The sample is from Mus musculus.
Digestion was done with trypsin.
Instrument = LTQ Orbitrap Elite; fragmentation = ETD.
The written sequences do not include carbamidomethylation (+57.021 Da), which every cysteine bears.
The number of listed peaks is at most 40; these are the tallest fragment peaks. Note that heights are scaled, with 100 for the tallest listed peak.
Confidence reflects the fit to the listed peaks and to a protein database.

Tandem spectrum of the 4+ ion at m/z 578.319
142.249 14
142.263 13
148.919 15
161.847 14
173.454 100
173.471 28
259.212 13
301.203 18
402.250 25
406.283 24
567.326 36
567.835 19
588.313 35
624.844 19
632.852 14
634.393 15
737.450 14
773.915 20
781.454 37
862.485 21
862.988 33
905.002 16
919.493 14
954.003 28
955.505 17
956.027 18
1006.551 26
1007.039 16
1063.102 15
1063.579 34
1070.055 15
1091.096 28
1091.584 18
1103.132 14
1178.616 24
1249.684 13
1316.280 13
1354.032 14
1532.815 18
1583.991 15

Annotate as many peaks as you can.
- 301.203: z3
- 402.250: z4
- 588.313: z6
- 567.326: z10^2
- 624.844: z11^2
- 259.212: c2
- 406.283: c3
- 634.393: c5
- 781.454: c6
- 1063.579: c9
- 1178.616: c10
- 862.485: c14^2
- 955.505: c16^2
- 1091.096: c19^2
- 1249.684: z11+H
- 862.988: c14^2 iso1

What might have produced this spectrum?
1) LKFEVFQPGDYIIREGTIGK [near certain]

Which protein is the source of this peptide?
Potassium/sodium hyperpolarization-activated cyclic nucleotide-gated channel 2 (Hcn2, O88703), residues 533 to 552.

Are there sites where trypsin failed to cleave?
2 (after K2 and R14).

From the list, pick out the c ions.
c2, c3, c5, c6, c9, c10, c14, c16 and c19.